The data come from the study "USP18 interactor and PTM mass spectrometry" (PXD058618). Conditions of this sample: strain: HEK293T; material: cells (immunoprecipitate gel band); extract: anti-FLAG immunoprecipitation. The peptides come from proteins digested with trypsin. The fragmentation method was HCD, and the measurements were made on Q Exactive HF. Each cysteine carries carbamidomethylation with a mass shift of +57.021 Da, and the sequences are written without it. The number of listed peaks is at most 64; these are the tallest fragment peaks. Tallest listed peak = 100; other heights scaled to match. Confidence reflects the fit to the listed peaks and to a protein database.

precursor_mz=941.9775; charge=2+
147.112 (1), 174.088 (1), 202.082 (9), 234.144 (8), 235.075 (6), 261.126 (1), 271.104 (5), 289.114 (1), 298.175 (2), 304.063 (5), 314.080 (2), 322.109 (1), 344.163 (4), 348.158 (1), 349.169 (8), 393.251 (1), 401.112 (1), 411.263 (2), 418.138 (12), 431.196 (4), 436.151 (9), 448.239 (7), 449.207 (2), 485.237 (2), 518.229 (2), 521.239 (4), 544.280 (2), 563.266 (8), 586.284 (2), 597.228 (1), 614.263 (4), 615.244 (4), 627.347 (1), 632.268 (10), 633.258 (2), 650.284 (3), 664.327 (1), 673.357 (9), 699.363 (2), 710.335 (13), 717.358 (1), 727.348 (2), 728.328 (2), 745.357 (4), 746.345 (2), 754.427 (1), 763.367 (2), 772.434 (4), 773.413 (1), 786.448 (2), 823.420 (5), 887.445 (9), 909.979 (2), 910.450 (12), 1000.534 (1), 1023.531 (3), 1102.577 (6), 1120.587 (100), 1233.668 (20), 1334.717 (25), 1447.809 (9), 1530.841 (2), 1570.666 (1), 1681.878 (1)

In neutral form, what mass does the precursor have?
1881.940 Da; that is (m/z − 1.00728) times 2.

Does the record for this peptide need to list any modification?
Yes, it bears oxidation on M4.

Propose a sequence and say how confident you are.
NSSM(+15.99)LTLPLSLFDVDSK
Confidence: confident

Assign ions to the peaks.
mz,ion
147.112,y1
234.144,y2
349.169,y3
448.239,y4
563.266,y5
710.335,y6
823.420,y7
910.450,y8
1023.531,y9
1120.587,y10
1233.668,y11
1334.717,y12
1447.809,y13
1681.878,y15
202.082,b2
289.114,b3
436.151,b4
650.284,b6
763.367,b7
1102.577,y10-H2O
1530.841,y14-CH4SO
271.104,b3-H2O
418.138,b4-H2O
485.237,b5-CH4SO
586.284,b6-CH4SO
632.268,b6-H2O
633.258,b6-NH3
699.363,b7-CH4SO
745.357,b7-H2O
746.345,b7-NH3
174.088,a2
909.979,precursor-CH4SO²⁺
235.075,int SM(+15.99)
261.126,int M(+15.99)L
298.175,int PLS
322.109,int SSM(+15.99)
348.158,int SM(+15.99)L
411.263,int LPLS
449.207,int SM(+15.99)LT
673.357,int PLSLFD

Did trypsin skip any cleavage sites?
No.

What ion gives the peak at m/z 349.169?
m/z 349.169, ion y3, the last 3 residues (DSK), charge 1+.

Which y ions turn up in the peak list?
y1, y2, y3, y4, y5, y6, y7, y8, y9, y10, y11, y12, y13 and y15.